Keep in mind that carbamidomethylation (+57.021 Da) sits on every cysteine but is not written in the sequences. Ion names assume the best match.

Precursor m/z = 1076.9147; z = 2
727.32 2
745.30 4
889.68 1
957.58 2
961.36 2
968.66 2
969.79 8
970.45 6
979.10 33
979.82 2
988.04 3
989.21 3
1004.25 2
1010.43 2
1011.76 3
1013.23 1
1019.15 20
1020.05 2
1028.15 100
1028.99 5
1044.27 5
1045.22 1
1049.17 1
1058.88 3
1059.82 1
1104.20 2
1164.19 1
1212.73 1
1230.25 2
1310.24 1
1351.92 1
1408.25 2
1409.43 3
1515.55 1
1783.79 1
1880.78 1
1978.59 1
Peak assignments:
y6 745.30
y8 +ED 989.21
y9 +D 1104.20
b9 1049.17
b10 +D 1164.19
b12 +ED 1408.25
b17 1978.59
y6-H2O 727.32
b12-H3PO4 1310.24
p-H3PO4^2 1028.15
Possible identities:
1) AS[Phospho]VRGSS[Phospho]EDDEDTRTPDR (low, 50%)
2) ASVRGS[Phospho]S[Phospho]EDDEDTRTPDR (very low, 25%)
3) AS[Phospho]VRGS[Phospho]SEDDEDTRTPDR (very low, 15%)
Same sequence; the site is what is uncertain.
Protein: LEM domain-containing protein 2 (Lemd2, Q6DVA0)
Location: 144-161
Protein's organism: Mus musculus
Precursor neutral mass: 2151.815 Da

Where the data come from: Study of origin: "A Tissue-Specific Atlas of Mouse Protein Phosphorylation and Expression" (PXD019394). The sample comes from Mus musculus. Experimental condition: run type: fraction series; material: testis; extract: phosphopeptides, SCX-IMAC enrichment; fraction: 11. Protein cleavage by trypsin. The instrument was LTQ Orbitrap, and the fragmentation method was CID. Fragment m/z values are accurate only to about 0.5.